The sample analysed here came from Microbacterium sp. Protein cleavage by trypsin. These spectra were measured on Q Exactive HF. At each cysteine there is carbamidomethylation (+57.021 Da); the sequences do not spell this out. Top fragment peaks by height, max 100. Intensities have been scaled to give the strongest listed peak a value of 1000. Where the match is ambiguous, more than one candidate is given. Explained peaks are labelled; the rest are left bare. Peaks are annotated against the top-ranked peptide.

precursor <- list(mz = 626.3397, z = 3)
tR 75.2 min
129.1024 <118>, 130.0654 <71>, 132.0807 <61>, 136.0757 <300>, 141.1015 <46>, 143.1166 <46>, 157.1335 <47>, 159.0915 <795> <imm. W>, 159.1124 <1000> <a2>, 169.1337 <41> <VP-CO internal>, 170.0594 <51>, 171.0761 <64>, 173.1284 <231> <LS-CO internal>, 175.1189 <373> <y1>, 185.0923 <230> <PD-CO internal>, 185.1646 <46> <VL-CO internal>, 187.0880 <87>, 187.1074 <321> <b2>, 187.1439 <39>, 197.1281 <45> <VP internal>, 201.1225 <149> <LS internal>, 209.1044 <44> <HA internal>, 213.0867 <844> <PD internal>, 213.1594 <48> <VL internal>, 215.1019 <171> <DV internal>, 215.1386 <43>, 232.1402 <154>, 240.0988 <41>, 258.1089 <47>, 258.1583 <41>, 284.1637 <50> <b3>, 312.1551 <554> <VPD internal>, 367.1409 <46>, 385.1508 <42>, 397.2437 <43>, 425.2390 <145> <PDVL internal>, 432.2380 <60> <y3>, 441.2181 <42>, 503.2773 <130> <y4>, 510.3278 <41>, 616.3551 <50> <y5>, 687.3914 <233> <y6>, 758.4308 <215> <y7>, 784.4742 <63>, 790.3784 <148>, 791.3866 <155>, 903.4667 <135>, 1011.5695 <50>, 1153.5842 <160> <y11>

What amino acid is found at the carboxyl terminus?
Arginine, written R.

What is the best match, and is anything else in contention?
SVPDVLLSGNHAAIAAWR - 0.99

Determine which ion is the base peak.
The signal at m/z 159.1124 corresponds to a2, namely the first 2 residues (SV), charge 1+, minus CO.